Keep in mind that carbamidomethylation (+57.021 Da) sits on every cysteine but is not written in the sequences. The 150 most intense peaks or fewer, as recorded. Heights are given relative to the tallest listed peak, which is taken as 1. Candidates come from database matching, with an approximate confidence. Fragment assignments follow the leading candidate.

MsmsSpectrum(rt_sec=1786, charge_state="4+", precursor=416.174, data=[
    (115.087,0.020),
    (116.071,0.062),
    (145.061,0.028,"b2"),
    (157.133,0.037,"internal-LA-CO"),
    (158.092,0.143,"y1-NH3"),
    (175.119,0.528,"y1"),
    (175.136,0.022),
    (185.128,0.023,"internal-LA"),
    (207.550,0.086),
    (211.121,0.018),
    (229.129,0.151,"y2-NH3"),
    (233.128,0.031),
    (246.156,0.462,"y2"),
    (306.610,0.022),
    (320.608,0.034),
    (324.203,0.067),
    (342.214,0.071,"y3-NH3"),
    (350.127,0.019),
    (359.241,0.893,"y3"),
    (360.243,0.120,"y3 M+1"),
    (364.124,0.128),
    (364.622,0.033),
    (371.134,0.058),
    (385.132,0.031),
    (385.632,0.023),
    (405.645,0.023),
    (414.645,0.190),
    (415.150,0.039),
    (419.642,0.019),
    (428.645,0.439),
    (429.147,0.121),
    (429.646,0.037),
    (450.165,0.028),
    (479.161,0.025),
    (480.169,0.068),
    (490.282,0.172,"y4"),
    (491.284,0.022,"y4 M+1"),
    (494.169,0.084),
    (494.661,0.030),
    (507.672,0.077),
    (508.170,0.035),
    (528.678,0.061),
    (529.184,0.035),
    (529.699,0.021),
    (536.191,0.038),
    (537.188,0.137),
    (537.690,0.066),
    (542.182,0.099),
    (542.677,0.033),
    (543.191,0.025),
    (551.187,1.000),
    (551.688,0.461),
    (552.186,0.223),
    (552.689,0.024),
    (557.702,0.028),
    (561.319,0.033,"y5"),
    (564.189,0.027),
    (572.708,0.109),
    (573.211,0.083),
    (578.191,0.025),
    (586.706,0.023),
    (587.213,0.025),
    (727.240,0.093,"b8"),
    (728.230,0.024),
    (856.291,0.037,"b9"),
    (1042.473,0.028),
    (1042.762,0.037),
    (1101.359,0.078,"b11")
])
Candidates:
- SGGGGLMEEMNAMLAR + a calcium ion in place of two protons (+37.947 Da) (site open)	highly likely, 90%
Taxon: Homo sapiens
Measured neutral mass: 1660.667 Da

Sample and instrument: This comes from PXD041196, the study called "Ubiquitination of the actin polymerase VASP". The sample was obtained from Homo sapiens. Digestion enzyme: trypsin. Note that the data were acquired on Q Exactive HF with HCD fragmentation.